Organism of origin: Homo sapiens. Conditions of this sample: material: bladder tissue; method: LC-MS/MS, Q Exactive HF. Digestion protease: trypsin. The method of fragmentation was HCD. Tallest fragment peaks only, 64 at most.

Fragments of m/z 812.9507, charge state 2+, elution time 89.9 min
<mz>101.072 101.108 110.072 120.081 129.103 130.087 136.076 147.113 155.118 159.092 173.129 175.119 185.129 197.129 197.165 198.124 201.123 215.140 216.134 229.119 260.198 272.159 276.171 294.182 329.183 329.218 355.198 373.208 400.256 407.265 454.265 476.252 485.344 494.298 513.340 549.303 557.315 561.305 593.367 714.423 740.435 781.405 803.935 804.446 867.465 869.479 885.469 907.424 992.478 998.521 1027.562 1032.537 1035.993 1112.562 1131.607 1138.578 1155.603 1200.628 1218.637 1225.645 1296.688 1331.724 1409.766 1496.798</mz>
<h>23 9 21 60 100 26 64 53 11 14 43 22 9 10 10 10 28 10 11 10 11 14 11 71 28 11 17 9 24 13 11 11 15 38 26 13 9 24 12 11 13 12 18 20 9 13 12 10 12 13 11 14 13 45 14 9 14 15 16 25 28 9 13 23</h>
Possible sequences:
1. KSLAINEEFVSIFK [99%]
Modified residues: none; Error: -0.2 ppm; Explained intensity: 66%; Protein match: Conserved oligomeric Golgi complex subunit 6 (COG6, Q9Y2V7); Protein positions: 82-95; Species: Homo sapiens
Fragment matches: 129.103 is y1-H2O, 294.182 is y2, 120.081 is immonium F, 147.113 is y1, 1112.562 is y9, 173.129 is internal-SL-CO, 494.298 is y4, 201.123 is internal-SL, 1296.688 is y11, 513.340 is b5, 130.087 is y1-NH3, 1225.645 is y10, 400.256 is b4, 1496.798 is y13, 804.446 is parent-NH3²⁺, 1218.637 is b11, 1200.628 is b11-H2O, 485.344 is a5, 272.159 is internal-SLA, 1032.537 is b9, 1131.607 is b10, 998.521 is y8, 407.265 is y3, 1409.766 is y12, 740.435 is y6, 869.479 is y7, 593.367 is y5, 885.469 is b8, 276.171 is y2-H2O, 216.134 is b2, 329.218 is b3, 198.124 is b2-H2O, 101.108 is a1, 1331.724 is b12, 185.129 is internal-LA, 867.465 is b8-H2O